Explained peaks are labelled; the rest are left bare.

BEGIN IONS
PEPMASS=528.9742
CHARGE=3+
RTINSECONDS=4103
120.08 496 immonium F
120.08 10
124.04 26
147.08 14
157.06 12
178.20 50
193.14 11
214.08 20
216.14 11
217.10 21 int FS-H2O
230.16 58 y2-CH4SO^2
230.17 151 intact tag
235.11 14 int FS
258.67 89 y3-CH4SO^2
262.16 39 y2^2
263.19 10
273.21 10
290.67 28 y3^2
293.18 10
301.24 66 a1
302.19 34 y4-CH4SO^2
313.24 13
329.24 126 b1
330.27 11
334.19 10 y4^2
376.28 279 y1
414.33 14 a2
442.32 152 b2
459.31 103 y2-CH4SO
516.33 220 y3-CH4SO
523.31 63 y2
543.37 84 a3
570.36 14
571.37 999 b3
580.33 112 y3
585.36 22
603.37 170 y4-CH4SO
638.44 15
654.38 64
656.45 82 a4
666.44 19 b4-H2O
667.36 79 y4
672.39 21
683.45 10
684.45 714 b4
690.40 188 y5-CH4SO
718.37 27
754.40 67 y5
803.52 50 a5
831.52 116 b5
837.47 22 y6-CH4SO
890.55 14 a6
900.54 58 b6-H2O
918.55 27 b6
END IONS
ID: (tmt)-VLELFSSGM(ox)K(tmt)
Posterior probability: 0.99
Modified residues: a TMT 6/10/11-plex tag on the N-terminus, oxidation on M9 and a TMT 6/10/11-plex tag on K10; Chemical formula: C66[13C]8H123N13[15N]2O20S; Monoisotopic mass: 1583.8999 Da; Precursor error: +0.6 ppm; Intensity explained: 93%; Bond coverage: 9 of 9; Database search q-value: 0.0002; From protein: N-acetyltransferase family 8 member 2 (Nat8f2, Q8CHQ9); Position in protein: 17-26; Residues the ladder does not order: none

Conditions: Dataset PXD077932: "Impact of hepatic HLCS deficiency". In terms of species, the sample is from Mus musculus. Experimental condition: run type: fraction series; material: liver; genotype: Hlcs floxed; time: 24 h fasted; tmt mix: eGFP-injected control and iCre-injected Hlcs liver knockout; fraction: 24. The proteins were cleaved with trypsin. MS/MS on Orbitrap Fusion Lumos, fragmentation by HCD.